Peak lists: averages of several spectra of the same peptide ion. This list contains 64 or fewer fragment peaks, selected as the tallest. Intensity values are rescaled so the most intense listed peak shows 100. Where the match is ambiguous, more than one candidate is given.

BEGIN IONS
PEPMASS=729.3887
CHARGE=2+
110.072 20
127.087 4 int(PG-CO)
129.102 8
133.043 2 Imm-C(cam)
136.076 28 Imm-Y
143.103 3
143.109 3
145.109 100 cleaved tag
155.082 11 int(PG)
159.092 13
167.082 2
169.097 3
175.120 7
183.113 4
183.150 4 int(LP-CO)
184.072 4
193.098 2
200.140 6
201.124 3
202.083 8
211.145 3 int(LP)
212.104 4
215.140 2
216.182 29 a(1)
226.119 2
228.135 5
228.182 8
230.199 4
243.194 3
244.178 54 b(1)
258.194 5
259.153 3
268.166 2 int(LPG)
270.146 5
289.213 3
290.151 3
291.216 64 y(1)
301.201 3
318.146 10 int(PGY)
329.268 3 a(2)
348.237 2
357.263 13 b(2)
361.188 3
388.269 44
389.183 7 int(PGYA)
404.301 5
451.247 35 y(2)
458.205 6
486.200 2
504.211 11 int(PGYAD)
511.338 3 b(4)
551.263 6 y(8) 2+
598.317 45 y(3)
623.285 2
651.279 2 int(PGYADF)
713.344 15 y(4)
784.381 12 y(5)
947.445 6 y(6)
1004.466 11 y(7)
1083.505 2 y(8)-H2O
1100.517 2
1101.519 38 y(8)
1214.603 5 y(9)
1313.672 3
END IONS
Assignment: [+144.1021]-VLPGYADFC[+57.0215]K[+144.1021], 0.99
Modified residues: an iTRAQ 4-plex tag on the N-terminus, carbamidomethylation on C9 and an iTRAQ 4-plex tag on K10
Formula: C62[13C]6H104N14[15N]2O17S
Calculated monoisotopic mass: 1456.7628 Da
Cleavages seen: 9 of 9
Order not shown by the fragments: none

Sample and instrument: Sample species: Plasmodium falciparum. The experiment used HCD for fragmentation.